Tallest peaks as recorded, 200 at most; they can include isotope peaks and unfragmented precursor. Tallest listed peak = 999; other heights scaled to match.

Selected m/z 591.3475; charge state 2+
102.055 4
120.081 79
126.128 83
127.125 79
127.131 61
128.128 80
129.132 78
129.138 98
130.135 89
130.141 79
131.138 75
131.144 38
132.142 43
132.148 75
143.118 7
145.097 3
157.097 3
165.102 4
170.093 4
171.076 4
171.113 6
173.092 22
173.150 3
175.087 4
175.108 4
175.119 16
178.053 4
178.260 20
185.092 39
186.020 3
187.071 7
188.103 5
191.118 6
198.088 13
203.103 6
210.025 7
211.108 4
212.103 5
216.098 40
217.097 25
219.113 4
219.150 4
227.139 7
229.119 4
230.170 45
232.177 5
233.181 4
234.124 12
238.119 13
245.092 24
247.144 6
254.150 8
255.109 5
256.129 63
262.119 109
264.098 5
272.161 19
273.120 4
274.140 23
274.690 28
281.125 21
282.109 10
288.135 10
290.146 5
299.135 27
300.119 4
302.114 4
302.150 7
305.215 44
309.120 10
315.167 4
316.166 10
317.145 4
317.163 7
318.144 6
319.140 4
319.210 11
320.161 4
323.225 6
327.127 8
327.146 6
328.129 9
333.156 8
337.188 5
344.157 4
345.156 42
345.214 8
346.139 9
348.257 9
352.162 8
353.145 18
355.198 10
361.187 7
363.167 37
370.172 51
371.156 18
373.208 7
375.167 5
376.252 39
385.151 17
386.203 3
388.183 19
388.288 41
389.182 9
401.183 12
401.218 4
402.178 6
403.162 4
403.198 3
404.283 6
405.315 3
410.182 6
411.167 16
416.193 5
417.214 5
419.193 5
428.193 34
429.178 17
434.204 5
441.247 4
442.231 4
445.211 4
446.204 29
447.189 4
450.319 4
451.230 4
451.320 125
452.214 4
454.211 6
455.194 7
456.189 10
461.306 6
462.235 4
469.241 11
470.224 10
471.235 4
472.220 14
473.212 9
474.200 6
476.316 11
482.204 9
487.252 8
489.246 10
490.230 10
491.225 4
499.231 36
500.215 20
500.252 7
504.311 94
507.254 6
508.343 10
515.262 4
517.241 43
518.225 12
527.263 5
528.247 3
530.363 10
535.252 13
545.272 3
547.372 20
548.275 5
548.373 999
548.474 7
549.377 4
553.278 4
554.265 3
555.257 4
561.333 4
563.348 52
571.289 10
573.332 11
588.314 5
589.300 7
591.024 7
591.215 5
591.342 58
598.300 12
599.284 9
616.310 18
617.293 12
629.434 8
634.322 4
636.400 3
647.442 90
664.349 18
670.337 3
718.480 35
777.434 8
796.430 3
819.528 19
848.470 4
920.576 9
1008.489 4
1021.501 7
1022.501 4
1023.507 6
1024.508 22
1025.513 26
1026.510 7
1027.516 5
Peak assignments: 451.320 [y1 +K(tmtpro)], 548.373 [y2 +P], 647.442 [y3 +V], 718.480 [y4 +A], 819.528 [y5 +T], 920.576 [y6 +T], 262.119 [b2 +FN], 363.167 [b3 +T], 535.252 [b5 +TA], 634.322 [b6 +V], 530.363 [y2-H2O], 629.434 [y3-H2O], 245.092 [b2-NH3], 345.156 [b3-H2O], 346.139 [b3-NH3], 446.204 [b4-H2O], 447.189 [b4-NH3], 517.241 [b5-H2O], 518.225 [b5-NH3], 616.310 [b6-H2O], 617.293 [b6-NH3], 234.124 [a2], 507.254 [a5], 143.118 [internal AV-CO], 145.097 [internal TA-CO], 171.113 [internal AV], 173.092 [internal TA], 175.108 [internal TT-CO], 185.092 [internal TT-H2O], 188.103 [internal NT-CO], 198.088 [internal NT-H2O], 203.103 [internal TT], 216.098 [internal NT], 254.150 [internal TAV-H2O], 256.129 [internal TTA-H2O], 272.161 [internal TAV], 274.140 [internal TTA], 299.135 [internal NTT-H2O], 317.145 [internal NTT], 373.208 [internal TTAV], 388.183 [internal NTTA], 120.081 [imm(F)], 305.215 [whole tag], 126.128 [reporter ion], 127.125 [reporter ion], 127.131 [reporter ion], 128.128 [reporter ion], 129.132 [reporter ion], 129.138 [reporter ion], 130.135 [reporter ion], 130.141 [reporter ion], 131.138 [reporter ion], 131.144 [reporter ion], 132.142 [reporter ion], 132.148 [reporter ion], 389.182 [internal NTTA isotope], 549.377 [y2 isotope]
Peptide candidates:
  FNTTAVPK(tmtpro) - firm
Mods: a TMTpro tag on K8
Bonds covered: 6 of 7
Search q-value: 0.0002
Protein match: Myozenin-2 (Myoz2, Q9JJW5)
Taxon: Mus musculus
Neutral mass: 1180.680 Da

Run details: The specimen is from Mus musculus. Sample details: material: heart. Peptides were generated by digestion with trypsin. The mass spectrometer used was Orbitrap Fusion Lumos, with HCD as the fragmentation method.